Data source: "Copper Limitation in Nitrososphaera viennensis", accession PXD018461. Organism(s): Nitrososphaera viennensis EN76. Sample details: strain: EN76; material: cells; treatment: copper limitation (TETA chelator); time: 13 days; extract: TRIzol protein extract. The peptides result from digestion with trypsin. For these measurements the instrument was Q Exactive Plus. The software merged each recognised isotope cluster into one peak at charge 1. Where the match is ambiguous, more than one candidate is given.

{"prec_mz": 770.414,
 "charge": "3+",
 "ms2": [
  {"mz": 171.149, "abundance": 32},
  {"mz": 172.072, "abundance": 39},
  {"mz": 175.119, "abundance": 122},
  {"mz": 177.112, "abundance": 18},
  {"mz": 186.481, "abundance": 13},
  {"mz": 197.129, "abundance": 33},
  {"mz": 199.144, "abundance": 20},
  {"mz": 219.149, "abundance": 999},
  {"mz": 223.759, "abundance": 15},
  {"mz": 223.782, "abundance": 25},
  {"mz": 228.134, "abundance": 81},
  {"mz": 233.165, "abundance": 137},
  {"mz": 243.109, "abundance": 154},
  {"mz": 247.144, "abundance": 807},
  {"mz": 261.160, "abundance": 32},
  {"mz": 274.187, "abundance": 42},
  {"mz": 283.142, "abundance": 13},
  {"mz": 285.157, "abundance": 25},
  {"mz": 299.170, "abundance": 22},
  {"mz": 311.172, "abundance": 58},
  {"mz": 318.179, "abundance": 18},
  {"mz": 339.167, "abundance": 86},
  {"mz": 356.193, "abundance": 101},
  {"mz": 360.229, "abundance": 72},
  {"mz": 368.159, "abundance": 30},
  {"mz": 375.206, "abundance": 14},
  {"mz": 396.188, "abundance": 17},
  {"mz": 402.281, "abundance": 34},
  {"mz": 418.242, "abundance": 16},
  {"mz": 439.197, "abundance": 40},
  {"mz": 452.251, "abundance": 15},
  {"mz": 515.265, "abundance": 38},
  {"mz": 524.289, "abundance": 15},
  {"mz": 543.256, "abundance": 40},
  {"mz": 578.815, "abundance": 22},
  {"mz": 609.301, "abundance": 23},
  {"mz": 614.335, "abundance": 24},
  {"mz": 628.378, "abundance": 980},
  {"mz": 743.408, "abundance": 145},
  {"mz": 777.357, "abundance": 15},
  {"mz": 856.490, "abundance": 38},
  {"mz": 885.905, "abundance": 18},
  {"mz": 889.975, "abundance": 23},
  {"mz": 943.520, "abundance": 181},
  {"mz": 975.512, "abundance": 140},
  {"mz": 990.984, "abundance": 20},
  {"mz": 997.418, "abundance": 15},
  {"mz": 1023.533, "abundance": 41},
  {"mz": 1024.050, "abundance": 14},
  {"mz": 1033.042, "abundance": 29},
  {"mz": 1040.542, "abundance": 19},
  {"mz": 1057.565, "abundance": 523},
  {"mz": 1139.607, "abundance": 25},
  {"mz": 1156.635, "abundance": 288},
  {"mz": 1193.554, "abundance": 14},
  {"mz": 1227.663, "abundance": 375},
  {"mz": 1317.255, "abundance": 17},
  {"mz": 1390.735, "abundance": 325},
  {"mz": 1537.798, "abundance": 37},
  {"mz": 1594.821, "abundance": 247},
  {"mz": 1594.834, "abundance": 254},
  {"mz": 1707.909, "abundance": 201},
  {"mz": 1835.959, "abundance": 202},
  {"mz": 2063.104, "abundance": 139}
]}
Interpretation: VFLNGALGFYAVNSLDPEKVR
Confidence: 99%
Modifications: none | Formula: C107H165N27O30 | Monoisotopic mass: 2308.2216 Da | Intensity explained: 89% | Bonds covered: 18 of 20 | Protein match: Putative TldD/pmbA family protein (NVIE_011710, A0A060HFP3) | Location: 54-74
Assignments:
mz,ion
172.072,int(NG)
175.119,y1
219.149,a2
228.134,int(LN)
233.165,int(FL-CO)
243.109,int(NGA)
247.144,b2
261.160,int(FL)
274.187,y2
285.157,int(LNG)
299.170,int(GALG)
318.179,int(LGF)
356.193,int(LNGA)
360.229,b3
368.159,int(GFY)
375.206,int(FLN)
402.281,y3
439.197,int(GFYA)
578.815,y10²⁺
614.335,y11²⁺
628.378,y5
743.408,y6
856.490,y7
889.975,y16²⁺
943.520,y8
975.512,y18²⁺
1023.533,y19-NH3²⁺
1040.542,y9-NH3
1057.565,y9
1139.607,y10-NH3
1156.635,y10
1227.663,y11
1390.735,y12
1537.798,y13
1594.821,y14
1707.909,y15
1835.959,y17
2063.104,y19